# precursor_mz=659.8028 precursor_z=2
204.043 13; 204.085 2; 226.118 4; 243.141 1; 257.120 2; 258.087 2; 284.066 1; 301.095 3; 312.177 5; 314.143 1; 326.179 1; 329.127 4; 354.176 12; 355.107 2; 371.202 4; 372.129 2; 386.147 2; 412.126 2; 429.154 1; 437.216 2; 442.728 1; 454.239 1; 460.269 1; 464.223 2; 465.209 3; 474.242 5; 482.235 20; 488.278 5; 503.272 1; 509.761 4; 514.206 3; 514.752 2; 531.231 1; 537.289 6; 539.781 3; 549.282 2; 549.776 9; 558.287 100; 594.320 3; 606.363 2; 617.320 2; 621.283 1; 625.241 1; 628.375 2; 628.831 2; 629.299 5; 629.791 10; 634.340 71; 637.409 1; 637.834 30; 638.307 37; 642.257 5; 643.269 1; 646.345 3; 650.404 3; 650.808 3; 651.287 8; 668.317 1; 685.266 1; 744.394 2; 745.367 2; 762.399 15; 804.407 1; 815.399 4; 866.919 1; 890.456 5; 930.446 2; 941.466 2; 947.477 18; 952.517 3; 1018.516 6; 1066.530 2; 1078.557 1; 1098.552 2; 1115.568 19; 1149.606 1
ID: [+43.0058]-C[+57.0215]PAGQQPPQHR (prob. 0.99)
Modified residues: carbamylation on the N-terminus and carbamidomethylation on C1
Chemical formula: C53H83N21O17S
Explained intensity: 65%
Backbone bonds with an ion: 8 of 10
Order not fixed by the main ion series: P8-Q9, H10-R11
Matched peaks: 558.29 y10++, 634.34 y5, 482.24 PAGQQ internal, 1115.57 y10, 947.48 y8, 762.40 y6, 204.04 b1, 354.18 QQP internal, 549.78 y10-NH3++, 651.29 precursor-NH3++, 1018.52 y9, 537.29 y4, 312.18 y2, 474.24 y8++, 890.46 y7, 226.12 QP internal, 509.76 y9++, 301.10 b2, 930.45 y8-NH3, 745.37 y6-NH3, 437.22 y7-NH3++, 372.13 b3, 617.32 y5-NH3, 314.14 GQQ internal, 429.15 b4, 685.27 b6

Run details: The sample was prepared from Homo sapiens. Proteins were cut into peptides with trypsin. Precursor fragmentation: HCD.